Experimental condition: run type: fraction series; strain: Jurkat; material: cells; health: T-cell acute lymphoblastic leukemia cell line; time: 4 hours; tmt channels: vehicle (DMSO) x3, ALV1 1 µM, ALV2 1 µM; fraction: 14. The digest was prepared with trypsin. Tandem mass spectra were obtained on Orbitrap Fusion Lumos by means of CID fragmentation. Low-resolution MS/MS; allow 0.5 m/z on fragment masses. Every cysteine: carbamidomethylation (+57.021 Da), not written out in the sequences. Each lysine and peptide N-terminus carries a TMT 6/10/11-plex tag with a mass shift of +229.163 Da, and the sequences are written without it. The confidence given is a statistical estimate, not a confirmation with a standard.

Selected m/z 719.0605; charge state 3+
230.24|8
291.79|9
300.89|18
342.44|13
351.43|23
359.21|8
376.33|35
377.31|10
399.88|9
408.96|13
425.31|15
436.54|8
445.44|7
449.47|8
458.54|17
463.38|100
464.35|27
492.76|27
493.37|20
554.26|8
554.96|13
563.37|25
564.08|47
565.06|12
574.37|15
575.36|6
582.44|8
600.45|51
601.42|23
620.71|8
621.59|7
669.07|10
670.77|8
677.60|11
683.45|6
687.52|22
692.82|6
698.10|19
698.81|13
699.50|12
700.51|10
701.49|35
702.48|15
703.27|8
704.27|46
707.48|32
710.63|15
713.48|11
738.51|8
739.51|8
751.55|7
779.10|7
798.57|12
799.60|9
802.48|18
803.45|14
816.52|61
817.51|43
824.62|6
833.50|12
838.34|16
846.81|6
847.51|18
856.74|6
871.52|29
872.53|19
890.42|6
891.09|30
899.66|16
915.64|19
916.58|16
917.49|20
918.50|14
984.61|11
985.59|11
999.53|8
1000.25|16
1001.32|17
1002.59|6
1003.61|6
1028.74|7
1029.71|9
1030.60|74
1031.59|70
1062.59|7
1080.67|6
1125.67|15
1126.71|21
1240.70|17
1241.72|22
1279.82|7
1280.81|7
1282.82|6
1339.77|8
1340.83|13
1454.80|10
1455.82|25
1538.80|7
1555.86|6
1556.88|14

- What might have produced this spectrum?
  ETNLDS(fo)LPLVDTHSK [90%]

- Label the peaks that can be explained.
  y3 2+ 300.89
y4 2+ 351.43
b1 359.21
y1 376.33
y1 isotope 377.31
y5 2+ 408.96
y2-H2O 445.44
y6 2+ 458.54
y2 463.38
y2 isotope 464.35
y8 2+ 563.37
b3 574.37
b3 isotope 575.36
y3-H2O 582.44
y3 600.45
y3 isotope 601.42
y10 2+ 677.60
y4-H2O 683.45
b4 687.52
y4 701.49
y4 isotope 702.48
b5 802.48
y5 816.52
y6 915.64
b6 917.49
b6 isotope 918.50
y7 1028.74
b7 1030.60
y8 1125.67
b9 1240.70
b10 1339.77
b11 1454.80
b12-NH3 1538.80
b12 1555.86

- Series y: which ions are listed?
  y1, y2, y3, y4, y5, y6, y7, y8 and y10.

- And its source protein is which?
  Vimentin (VIM, P08670), residues 425 to 439.